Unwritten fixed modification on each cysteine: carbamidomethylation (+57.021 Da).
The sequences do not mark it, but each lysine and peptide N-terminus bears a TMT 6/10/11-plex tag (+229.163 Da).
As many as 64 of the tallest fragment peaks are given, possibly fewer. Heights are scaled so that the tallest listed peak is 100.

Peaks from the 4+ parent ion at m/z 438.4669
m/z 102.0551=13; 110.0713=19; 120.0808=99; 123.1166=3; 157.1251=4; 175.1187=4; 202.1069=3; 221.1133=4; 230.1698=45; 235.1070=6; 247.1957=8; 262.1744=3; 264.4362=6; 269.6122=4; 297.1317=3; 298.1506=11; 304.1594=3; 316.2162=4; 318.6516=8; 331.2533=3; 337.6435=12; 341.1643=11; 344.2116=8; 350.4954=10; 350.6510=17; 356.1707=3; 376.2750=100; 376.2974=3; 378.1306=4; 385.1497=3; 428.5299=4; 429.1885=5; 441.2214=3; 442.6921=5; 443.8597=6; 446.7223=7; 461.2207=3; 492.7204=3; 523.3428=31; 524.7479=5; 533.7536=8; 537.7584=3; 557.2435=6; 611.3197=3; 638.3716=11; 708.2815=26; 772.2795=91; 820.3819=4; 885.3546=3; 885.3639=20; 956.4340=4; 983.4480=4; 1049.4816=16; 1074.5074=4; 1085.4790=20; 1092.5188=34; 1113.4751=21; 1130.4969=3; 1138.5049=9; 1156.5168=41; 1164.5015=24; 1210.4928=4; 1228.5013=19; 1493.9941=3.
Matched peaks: {"y1 +K": 376.2750, "y2 +F": 523.3428, "y2(2+)": 262.1744, "y3 +D": 638.3716, "b1 +N": 344.2116, "b4 +M[Oxidation]QD[Cation:Ca]": 772.2795, "b5 +L": 885.3639, "b7 +VE": 1113.4751, "b8 +D": 1228.5013, "b4-CH4SO": 708.2815, "b7-CH4SO": 1049.4816, "b8-CH4SO": 1164.5015, "b8-H2O": 1210.4928, "a1": 316.2162, "a7": 1085.4790, "imm(E)": 102.0551, "imm(F)": 120.0808, "cleaved tag": 230.1698}
Rank 1: NM[Oxidation]QDLVEDFK and a calcium ion in place of two protons (+37.947 Da), position not fixed by the fragments
Confidence: 90%
Alternatives: none
From protein: Keratin, type II cytoskeletal 5 (KRT5, P13647) | Location: 246-255 | Protein's organism: Homo sapiens

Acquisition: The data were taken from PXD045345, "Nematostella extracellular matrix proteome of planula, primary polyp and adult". The biological source of the sample is Nematostella vectensis. The sample: material: decellularized mesoglea (extracellular matrix). Cleavage enzyme: trypsin. Run on Q Exactive.